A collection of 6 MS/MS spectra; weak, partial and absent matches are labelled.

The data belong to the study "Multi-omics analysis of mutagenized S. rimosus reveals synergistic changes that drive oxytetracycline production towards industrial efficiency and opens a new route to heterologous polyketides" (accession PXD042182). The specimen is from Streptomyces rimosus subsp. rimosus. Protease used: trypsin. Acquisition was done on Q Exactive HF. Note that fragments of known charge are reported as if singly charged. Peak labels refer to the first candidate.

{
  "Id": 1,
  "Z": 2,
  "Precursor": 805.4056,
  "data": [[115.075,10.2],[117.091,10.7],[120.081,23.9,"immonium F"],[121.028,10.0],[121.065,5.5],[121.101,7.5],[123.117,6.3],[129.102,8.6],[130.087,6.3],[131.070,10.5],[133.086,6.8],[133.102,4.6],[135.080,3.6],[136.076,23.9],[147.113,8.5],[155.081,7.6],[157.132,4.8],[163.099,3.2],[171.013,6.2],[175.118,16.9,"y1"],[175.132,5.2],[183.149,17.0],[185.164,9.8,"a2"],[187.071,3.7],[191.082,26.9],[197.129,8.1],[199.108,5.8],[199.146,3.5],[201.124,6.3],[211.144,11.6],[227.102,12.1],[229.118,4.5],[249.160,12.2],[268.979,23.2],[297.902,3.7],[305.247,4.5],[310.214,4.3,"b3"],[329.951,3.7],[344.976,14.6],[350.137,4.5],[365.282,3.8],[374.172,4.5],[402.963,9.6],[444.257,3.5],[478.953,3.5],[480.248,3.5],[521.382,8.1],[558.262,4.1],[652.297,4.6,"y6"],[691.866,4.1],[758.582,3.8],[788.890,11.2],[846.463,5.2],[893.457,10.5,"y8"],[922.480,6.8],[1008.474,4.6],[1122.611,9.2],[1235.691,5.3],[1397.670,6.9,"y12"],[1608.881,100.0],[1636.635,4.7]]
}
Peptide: VIPEFMLQGGDFTR, 0.90
Elemental formula: C73H112N18O21S
Bond coverage: 5 of 13
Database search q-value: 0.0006
From protein: Peptidyl-prolyl cis-trans isomerase (ppiA, A0ABY3Z806)
Precursor neutral mass: 1608.797 Da
Order not fixed by the main ion series: V1-I2, E4-M6, L7-Q8, G9-T13

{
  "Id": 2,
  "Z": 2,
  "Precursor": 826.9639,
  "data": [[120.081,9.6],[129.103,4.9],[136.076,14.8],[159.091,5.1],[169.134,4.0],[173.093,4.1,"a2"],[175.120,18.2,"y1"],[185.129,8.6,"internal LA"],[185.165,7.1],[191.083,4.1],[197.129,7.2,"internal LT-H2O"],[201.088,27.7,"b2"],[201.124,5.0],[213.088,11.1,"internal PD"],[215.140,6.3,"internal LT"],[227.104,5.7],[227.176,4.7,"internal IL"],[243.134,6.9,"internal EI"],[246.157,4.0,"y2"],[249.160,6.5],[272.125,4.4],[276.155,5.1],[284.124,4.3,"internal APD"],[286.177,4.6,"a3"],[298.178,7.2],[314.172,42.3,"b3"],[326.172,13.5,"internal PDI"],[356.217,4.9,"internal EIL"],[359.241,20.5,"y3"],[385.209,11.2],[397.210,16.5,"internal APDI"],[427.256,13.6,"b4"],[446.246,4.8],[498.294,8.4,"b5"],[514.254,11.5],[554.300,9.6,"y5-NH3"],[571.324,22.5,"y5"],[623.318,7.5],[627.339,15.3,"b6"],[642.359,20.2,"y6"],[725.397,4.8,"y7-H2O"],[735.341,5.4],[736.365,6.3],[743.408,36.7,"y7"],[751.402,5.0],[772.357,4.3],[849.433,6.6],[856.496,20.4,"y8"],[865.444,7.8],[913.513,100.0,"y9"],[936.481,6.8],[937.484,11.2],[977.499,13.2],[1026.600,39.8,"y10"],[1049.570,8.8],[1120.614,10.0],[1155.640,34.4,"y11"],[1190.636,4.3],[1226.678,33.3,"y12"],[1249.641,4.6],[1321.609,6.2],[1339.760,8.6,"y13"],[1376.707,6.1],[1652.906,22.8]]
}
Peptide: AEILAEIGLTAPDIAR, 0.99
Elemental formula: C73H125N19O24
Bond coverage: 13 of 15
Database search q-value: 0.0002
From protein: 1-deoxy-D-xylulose-5-phosphate synthase (dxs2, A0ABY3YX40)
Precursor neutral mass: 1651.913 Da
Order not fixed by the main ion series: A1-E2, P12-D13

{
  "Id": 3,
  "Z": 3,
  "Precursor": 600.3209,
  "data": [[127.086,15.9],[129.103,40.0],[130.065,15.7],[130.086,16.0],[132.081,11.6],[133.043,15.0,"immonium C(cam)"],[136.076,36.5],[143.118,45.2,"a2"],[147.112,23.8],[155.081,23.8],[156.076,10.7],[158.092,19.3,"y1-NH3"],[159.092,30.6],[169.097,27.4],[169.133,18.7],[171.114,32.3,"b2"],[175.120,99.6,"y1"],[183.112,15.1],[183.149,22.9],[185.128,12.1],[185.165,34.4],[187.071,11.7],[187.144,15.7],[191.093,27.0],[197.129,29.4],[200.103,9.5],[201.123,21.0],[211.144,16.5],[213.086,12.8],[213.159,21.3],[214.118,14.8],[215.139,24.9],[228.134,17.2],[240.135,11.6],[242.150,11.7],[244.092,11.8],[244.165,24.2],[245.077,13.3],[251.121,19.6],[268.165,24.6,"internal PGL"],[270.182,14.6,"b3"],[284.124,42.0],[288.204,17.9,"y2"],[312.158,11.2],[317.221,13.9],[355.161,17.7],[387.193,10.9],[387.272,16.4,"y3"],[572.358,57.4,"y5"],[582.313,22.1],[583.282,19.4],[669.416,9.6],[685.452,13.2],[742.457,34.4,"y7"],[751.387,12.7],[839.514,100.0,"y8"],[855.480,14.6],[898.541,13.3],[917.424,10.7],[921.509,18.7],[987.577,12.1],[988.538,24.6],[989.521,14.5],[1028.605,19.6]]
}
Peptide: IGVLTSGGDC[Carbamidomethyl]PGLNAVIR, 0.90
Elemental formula: C76H131N23O25S
Bond coverage: 8 of 17
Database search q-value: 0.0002
From protein: ATP-dependent 6-phosphofructokinase (pfkA2, A0ABY3ZCT0)
Precursor neutral mass: 1797.941 Da
Order not fixed by the main ion series: I1-G2, L4-C10, G12-L13, N14-A15

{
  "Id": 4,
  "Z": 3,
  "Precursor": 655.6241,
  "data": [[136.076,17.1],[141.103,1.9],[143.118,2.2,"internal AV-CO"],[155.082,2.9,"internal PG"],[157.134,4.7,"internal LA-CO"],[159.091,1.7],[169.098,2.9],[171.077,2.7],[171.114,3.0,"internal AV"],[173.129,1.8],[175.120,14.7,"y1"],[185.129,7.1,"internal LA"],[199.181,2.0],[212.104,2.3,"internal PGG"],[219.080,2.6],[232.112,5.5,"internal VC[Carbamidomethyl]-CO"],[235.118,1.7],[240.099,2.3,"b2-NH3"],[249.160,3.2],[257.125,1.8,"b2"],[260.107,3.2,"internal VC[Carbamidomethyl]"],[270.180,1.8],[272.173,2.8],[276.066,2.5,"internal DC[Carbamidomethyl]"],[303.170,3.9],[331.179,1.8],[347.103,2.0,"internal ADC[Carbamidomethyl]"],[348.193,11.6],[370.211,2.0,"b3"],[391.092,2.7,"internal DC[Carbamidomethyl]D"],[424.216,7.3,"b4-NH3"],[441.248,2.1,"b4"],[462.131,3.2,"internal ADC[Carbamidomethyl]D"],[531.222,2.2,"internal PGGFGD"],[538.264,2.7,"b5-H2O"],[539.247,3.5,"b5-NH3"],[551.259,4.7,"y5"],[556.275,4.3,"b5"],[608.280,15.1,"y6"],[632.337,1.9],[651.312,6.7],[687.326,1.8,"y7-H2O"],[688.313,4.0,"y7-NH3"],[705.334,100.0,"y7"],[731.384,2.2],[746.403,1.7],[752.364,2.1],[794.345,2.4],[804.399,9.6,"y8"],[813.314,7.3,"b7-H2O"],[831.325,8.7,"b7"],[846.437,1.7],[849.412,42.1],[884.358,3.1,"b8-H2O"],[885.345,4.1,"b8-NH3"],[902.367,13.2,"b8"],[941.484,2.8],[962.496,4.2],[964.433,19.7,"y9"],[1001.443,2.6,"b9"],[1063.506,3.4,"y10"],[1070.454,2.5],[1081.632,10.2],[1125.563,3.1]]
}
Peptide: QQLADC[Carbamidomethyl]DAVC[Carbamidomethyl]VPGGFGDR, 0.99
Elemental formula: C80H125N25O29S2
Bond coverage: 12 of 17
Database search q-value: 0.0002
From protein: CTP synthase (pyrG, A0ABY3ZAP3)
Precursor neutral mass: 1963.850 Da
Order not fixed by the main ion series: C6-D7, G14-D17

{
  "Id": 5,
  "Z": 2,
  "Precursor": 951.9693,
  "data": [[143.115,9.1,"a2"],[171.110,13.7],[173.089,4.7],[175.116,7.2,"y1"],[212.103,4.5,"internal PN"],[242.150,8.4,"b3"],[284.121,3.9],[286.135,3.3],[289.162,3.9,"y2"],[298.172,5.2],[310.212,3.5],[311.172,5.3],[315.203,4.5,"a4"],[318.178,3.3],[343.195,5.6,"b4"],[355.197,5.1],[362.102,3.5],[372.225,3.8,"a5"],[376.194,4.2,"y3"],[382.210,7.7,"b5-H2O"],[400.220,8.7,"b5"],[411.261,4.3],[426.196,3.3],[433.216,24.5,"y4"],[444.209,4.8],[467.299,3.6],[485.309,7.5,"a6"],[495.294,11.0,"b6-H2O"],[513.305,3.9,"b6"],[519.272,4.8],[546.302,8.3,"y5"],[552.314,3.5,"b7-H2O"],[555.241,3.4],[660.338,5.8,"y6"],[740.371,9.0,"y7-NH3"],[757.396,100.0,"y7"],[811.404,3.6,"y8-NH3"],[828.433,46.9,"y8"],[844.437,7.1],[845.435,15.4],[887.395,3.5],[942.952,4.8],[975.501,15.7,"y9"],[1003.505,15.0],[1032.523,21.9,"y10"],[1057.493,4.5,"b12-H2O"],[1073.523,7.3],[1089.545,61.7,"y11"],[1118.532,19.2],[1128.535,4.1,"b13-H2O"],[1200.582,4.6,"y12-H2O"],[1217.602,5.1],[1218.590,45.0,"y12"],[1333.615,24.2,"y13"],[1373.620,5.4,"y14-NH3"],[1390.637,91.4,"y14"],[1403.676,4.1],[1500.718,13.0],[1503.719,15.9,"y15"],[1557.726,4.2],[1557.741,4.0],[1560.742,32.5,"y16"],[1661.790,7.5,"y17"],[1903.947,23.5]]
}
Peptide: GLATGLGDEGGFAPNLGSNR, 0.99
Elemental formula: C80H127N25O29
Bond coverage: 17 of 19
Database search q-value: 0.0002
From protein: Enolase (eno2, A0ABY3Z4Z2)
Precursor neutral mass: 1901.924 Da
Order not fixed by the main ion series: G1-A3

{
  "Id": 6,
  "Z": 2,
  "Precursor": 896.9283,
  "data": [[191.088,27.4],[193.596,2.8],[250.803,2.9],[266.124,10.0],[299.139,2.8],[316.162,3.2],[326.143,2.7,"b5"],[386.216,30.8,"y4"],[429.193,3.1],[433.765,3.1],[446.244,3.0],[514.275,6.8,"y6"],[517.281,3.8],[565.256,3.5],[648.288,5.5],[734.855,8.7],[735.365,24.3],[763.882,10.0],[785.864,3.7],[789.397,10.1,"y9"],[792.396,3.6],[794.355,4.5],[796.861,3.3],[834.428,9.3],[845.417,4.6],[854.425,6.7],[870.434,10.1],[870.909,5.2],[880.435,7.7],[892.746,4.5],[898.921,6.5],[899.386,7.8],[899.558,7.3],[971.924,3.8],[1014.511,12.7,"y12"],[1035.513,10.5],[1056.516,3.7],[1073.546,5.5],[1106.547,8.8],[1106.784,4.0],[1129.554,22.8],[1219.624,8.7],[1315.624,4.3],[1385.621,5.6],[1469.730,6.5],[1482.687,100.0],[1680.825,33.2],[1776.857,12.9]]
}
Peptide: GGPGGPGGQGGPGAGAFGAPGGR, 0.60
Precursor neutral mass: 1791.842 Da